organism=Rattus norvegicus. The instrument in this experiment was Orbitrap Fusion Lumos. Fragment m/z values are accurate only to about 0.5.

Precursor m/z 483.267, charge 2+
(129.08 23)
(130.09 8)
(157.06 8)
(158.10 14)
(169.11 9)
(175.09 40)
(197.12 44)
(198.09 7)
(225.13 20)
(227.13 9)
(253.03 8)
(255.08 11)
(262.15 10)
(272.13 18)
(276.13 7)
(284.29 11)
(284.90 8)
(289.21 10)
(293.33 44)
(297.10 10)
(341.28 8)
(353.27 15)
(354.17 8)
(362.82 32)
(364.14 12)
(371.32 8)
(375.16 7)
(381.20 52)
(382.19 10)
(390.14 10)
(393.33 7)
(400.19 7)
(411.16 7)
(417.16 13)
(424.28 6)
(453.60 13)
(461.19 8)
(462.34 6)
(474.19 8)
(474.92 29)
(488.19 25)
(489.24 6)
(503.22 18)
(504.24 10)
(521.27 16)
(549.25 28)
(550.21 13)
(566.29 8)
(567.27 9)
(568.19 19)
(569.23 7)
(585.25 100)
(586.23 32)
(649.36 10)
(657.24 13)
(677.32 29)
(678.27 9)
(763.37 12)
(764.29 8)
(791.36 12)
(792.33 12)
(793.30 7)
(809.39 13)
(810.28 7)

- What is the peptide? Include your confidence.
  [Gln->pyro-Glu]-QLRPAQNR, confident

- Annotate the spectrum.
  157.06 y1-H2O, 175.09 y1, 197.12 a2, 225.13 b2, 272.13 y2-NH3, 289.21 y2, 293.33 y5^2+, 353.27 a3, 364.14 b3-NH3, 371.32 y6^2+, 381.20 b3, 382.19 b3 M+1, 400.19 y3-NH3, 417.16 y3, 461.19 b4-NH3, 474.19 prec-H2O^2+, 488.19 y4, 489.24 y4 M+1, 521.27 a5, 549.25 b5, 550.21 b5 M+1, 568.19 y5-NH3, 569.23 y5-NH3 M+1, 585.25 y5, 586.23 y5 M+1, 649.36 a6, 677.32 b6, 678.27 b6 M+1, 763.37 a7, 791.36 b7